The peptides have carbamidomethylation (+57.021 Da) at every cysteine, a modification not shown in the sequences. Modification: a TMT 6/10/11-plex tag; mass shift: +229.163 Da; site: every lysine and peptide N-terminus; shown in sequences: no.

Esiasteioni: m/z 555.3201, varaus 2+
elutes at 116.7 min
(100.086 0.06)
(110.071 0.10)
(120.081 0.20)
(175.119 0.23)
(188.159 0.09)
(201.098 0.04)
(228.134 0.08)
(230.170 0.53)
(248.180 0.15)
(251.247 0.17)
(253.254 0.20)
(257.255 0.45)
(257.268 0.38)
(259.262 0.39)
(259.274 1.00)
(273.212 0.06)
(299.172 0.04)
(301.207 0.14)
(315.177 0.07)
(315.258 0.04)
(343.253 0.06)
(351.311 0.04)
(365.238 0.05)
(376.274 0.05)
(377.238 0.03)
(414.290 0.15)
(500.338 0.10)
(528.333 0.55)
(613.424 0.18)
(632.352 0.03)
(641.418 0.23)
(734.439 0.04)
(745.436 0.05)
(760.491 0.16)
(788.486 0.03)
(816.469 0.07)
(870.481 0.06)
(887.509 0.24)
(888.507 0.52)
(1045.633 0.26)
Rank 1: ALNIFM[Oxidation]R
ID confidence: high, 99%
Modified residues: oxidation on M6
Molecular formula: C47[13C]4H85N12[15N]O12S
Organism: Mytilus galloprovincialis
Order not shown by the fragments: none
Explained peaks:
528.333: b3
230.170: tag ion
641.418: b4
175.119: y1
120.081: Imm-F
613.424: a4
760.491: a5
414.290: b2
301.207: b1
500.338: a3
273.212: a1
745.436: y6-CH4SO
788.486: b5
632.352: y5-CH4SO

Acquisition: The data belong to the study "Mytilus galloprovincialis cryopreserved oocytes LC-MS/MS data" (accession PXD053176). Sample from Mytilus galloprovincialis. Proteins were subjected to digestion with trypsin. The instrument in this experiment was LTQ Orbitrap Elite.